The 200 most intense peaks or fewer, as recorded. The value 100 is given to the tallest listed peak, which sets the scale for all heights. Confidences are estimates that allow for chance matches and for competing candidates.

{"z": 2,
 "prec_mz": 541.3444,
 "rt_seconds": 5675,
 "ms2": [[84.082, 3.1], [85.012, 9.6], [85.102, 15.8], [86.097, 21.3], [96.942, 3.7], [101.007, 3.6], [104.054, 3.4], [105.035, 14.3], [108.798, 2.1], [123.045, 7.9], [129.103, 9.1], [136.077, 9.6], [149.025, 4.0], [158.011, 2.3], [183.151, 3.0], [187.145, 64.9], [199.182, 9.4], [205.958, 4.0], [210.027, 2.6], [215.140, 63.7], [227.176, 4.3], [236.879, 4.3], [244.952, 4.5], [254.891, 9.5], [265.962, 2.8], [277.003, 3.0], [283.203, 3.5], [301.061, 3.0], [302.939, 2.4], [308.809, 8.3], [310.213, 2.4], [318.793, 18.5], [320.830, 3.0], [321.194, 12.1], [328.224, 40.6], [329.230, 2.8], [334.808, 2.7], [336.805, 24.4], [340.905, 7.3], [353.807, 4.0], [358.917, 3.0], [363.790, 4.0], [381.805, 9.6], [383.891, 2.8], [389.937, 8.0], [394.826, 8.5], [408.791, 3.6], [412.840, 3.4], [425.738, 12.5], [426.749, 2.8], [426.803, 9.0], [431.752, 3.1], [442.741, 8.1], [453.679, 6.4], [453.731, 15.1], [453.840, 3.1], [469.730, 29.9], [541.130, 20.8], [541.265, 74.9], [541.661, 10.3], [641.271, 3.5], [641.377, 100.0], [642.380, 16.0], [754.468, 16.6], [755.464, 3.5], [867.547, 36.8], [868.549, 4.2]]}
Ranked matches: unidentified
Measured neutral mass: 1080.674 Da

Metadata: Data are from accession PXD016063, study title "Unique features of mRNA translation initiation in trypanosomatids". Species in the dataset: Leishmania tarentolae and Trypanosoma cruzi strain CL Brener. Digested with trypsin. Measured on Q Exactive.